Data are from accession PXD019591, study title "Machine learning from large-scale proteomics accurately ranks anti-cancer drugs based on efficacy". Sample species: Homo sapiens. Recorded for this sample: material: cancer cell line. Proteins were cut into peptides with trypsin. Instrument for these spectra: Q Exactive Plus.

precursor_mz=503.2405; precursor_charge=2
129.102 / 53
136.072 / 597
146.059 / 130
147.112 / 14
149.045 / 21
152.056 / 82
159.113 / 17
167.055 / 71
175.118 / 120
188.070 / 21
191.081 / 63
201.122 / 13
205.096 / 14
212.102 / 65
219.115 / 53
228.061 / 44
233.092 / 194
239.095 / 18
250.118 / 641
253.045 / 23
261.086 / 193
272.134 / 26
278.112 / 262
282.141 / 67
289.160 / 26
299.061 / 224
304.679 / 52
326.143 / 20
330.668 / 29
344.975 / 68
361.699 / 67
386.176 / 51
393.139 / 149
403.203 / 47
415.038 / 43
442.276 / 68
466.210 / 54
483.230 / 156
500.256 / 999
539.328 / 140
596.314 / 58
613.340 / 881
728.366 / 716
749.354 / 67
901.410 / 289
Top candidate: NYDLPNNR, 99%
PTMs: none; Elemental formula: C42H64N14O15; Monoisotopic mass: 1004.4676 Da; Mass error: -1.1 ppm; Share of listed intensity explained: 63%; Bond coverage: 6 of 7; Protein: Eukaryotic initiation factor 4A-III (EIF4A3, P38919); Protein positions: 351-358; Neutral mass: 1004.466 Da; Residues the ladder does not order: N1-Y2
Fragment assignments: 175.118 y1; 289.160 y2; 403.203 y3; 500.256 y4; 613.340 y5; 728.366 y6; 278.112 b2; 393.139 b3; 272.134 y2-NH3; 386.176 y3-NH3; 483.230 y4-NH3; 596.314 y5-NH3; 261.086 b2-NH3; 250.118 a2; 212.102 int(PN); 326.143 int(PNN)